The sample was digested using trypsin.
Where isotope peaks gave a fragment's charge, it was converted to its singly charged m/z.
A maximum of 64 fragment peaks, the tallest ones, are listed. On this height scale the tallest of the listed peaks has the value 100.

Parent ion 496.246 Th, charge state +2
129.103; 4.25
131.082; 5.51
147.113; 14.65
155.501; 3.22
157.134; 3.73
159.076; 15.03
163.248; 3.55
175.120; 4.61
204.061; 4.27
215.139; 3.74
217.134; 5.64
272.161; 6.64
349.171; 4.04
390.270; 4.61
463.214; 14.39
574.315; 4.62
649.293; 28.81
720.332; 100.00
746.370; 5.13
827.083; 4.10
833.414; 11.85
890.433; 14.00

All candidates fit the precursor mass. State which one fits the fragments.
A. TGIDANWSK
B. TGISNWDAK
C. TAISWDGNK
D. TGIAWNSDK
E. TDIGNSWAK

Option D. Matched ions (b and y): 6 for A, 6 for B, 2 for C, 9 for D and 2 for E.

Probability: 0.99
Fragment assignments: y1-H2O = 129.103, a2 = 131.082, y1 = 147.113, b2 = 159.076, b3 = 272.161, y3 = 349.171, y4 = 463.214, y5 = 649.293, y6 = 720.332, y7 = 833.414, y8 = 890.433